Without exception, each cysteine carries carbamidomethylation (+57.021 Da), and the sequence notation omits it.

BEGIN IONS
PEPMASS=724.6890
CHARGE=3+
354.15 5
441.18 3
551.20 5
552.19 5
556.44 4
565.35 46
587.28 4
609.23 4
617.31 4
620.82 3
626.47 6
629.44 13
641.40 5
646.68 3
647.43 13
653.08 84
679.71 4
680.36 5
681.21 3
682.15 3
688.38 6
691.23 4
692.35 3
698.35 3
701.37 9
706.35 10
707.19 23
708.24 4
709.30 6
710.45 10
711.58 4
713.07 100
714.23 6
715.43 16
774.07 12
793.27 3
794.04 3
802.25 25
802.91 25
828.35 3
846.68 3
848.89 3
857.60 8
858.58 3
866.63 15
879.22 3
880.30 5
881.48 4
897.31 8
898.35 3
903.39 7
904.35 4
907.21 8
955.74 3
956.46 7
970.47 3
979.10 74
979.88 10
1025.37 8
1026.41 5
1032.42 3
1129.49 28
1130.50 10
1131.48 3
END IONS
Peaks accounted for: 587.28 = y5, 688.38 = y6 +T, 903.39 = y9 +GGT, 1032.42 = y10 +E, 1129.49 = y11 +P, 565.35 = y11^2, 629.44 = y12^2 +K, 774.07 = y15^2 +TST, 802.25 = y16^2 +G, 866.63 = y17^2 +Q, 979.10 = y19^2 +PQ, 653.08 = y19^3, 441.18 = b4, 857.60 = y17-H2O^2, 609.23 = b6-NH3, 709.30 = b7-H2O, 710.45 = b7-NH3, 711.58 = b7-NH3+i, 904.35 = y9+i, 1130.50 = y11+i
Ranked matches:
* QSPQQGTSTKPEGGTTSQQPK - 99%
Modified residues: none
Theoretical neutral mass: 2171.0455 Da

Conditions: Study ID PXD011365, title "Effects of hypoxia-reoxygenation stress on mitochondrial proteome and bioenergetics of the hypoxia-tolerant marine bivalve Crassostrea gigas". Material from Magallana gigas was analysed. Experimental condition: material: gill mitochondria; extract: phosphoprotein-enriched mitochondrial proteins. Proteins were subjected to digestion with trypsin. Fragment tolerance: 0.5 m/z.